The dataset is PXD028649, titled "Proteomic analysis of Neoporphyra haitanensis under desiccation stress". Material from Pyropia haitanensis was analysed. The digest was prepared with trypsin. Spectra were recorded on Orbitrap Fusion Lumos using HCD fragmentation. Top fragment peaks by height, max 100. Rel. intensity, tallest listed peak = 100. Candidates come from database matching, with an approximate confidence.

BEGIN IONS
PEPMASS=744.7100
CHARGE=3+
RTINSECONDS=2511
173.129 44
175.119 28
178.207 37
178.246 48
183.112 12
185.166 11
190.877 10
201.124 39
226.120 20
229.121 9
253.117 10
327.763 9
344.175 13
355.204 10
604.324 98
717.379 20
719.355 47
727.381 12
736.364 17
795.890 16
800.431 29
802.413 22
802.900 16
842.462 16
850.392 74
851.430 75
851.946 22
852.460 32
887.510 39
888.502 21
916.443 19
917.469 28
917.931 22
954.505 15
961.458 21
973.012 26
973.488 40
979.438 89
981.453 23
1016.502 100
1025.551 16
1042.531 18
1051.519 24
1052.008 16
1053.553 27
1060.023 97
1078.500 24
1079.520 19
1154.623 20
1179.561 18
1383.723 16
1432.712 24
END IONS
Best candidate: LSSNELRPGVTVEMDGSVWR (high, 99%)
Elemental formula: C95H154N28O32S | Calculated mass: 2231.1005 Da | Precursor mass error: +3.4 ppm | Intensity explained: 56% | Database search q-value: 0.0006 | Protein match: Uncharacterized protein (I4F81_004901, A0ACC3BWR1) | Position in protein: 63-82 | Order taken from the database: S3-E5, L6-R7, P8-G9, G16-W19
Ions assigned: 175.119 is y1+, 604.324 is y5+, 719.355 is y6+, 850.392 is y7+, 979.438 is y8+, 1078.500 is y9+, 1179.561 is y10+, 1432.712 is y13+, 851.430 is y15++, 1016.502 is y18++, 1060.023 is y19++, 201.124 is b2+, 800.431 is b7+, 954.505 is b9+, 1154.623 is b11+, 344.175 is y2-NH3+, 1051.519 is y19-NH3++, 183.112 is b2-H2O+, 173.129 is a2+, 229.121 is internal-VE